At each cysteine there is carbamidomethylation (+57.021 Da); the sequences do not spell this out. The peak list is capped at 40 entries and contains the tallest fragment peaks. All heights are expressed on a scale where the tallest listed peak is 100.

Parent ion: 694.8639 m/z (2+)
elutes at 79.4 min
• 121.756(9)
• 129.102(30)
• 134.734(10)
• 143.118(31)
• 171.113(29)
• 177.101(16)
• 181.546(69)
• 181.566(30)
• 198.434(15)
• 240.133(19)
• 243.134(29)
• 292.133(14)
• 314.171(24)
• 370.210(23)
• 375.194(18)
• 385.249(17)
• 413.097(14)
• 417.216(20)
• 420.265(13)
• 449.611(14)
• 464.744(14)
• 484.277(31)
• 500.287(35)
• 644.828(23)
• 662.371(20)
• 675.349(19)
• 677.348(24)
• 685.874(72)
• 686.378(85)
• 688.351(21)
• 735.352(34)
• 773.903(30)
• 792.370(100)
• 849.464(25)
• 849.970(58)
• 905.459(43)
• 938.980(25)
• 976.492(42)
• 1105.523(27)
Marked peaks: 129.10 [y1-H2O]; 143.12 [a2]; 171.11 [b2]; 314.17 [internal-LEA]; 375.19 [y3]; 484.28 [b5]; 735.35 [y6]; 792.37 [y7]; 905.46 [y8]; 976.49 [y9]; 1105.52 [y10]
Candidate sequences:
- AVLEALGSCLNNK (confidence 99%)
Mods: only the fixed ones; Molecular formula: C58H101N17O20S; Matched intensity: 35%; Cleavages seen: 7 of 12; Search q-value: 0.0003; Protein's organism: Mus musculus; Residues whose order the peaks leave open: A1-V2, S8-L10, N11-K13

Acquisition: Organism: Mus musculus. Immortalized mouse bone-marrow-derived macrophages were stimulated with hexa-acylated Kdo2-lipid A or tetra-acylated lipid IVa extracellularly, by transfection, or by Pam3CSK4 priming followed by transfection (non-canonical inflammasome stimulation), and profiled by label-free proteomics. These runs are a pilot comparing acyloxyacyl hydrolase (AOAH) knockout and wild-type macrophages under double stimulation with Kdo2-lipid A. Recorded for this sample: strain: immortalized bone-marrow-derived macrophages (iBMDM); material: cells; genotype: AOAH knockout; treatment: Pam3CSK4 priming then transfected Kdo2-lipid A (double stimulation); time: 6 h priming then 24 h transfection. Cleavage enzyme: trypsin. Spectra from LTQ Orbitrap Elite, fragmentation method HCD.